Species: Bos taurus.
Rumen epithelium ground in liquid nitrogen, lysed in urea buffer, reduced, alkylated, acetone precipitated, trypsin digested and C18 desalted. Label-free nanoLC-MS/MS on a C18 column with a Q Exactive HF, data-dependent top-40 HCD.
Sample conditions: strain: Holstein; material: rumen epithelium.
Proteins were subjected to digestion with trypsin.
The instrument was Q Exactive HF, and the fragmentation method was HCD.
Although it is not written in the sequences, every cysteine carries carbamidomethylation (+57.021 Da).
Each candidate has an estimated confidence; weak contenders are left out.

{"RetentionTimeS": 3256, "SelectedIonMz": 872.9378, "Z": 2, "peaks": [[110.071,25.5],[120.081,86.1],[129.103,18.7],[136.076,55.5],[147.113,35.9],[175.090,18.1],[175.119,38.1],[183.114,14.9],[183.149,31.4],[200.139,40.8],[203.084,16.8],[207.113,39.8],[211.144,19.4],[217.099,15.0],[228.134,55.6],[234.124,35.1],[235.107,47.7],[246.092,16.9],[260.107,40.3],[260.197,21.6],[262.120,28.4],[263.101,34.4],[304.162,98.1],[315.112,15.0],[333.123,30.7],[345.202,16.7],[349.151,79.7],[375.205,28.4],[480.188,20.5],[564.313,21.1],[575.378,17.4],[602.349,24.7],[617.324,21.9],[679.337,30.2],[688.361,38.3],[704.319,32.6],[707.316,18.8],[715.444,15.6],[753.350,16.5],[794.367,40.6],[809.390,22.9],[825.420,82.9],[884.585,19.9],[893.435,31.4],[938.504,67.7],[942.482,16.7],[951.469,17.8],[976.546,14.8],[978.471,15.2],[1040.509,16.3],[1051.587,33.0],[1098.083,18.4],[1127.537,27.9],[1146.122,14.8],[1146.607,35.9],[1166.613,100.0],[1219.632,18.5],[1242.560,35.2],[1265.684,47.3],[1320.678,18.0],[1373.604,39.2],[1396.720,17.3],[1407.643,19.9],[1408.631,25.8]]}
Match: AYNMVDIIHAVVDER - 99%
Elemental formula: C76H121N21O24S; Theoretical neutral mass: 1743.8614 Da; Precursor error: -0.2 ppm; Source protein: Propionyl-CoA carboxylase beta chain, mitochondrial (PCCB, Q2TBR0); Residues: 313-327; Organism: Bos taurus; Order not fixed by the main ion series: A1-Y2, V11-D13
Annotation: 110.071: imm(H) | 136.076: imm(Y) | 175.119: y1 | 207.113: a2 | 217.099: b2-H2O | 235.107: b2 | 246.092: int NM | 304.162: y2 | 349.151: b3 | 480.188: b4 | 617.324: y5 | 688.361: y6 | 825.420: y7 | 938.504: y8 | 1051.587: y9 | 1166.613: y10 | 1265.684: y11 | 1396.720: y12
Probable second peptide in the scan: MSNINFLNFDPPIEEFHQHYEPLVTTLIK [z=4] - 147.113: y1 | 260.197: y2 | 333.123: b3 | 575.378: y5 | 707.316: b6 | 884.585: y8